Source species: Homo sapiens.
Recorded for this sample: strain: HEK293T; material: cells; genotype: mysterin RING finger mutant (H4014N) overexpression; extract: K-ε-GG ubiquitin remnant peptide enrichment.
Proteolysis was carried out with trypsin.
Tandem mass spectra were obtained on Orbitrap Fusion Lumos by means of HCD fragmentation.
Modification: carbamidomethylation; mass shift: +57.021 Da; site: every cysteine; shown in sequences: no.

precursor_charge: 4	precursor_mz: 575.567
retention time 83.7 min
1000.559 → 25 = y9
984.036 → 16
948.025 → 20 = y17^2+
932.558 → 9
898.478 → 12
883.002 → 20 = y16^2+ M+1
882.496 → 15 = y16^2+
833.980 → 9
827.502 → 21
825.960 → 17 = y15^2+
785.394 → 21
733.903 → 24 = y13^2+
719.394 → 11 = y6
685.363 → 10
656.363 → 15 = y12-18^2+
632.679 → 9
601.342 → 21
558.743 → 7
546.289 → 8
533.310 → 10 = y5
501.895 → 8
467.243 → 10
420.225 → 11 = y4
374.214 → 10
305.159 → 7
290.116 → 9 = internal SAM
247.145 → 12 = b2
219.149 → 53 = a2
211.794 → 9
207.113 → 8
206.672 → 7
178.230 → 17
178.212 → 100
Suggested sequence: VFSAMLAIHSNKPALWIMAAK [very likely]
Mods: none; Intensity explained: 43%; Bonds covered: 9 of 20; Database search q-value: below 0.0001; From protein: U3 small nucleolar RNA-associated protein 6 homolog (UTP6, Q9NYH9); Taxon: Homo sapiens; Neutral mass: 2298.239 Da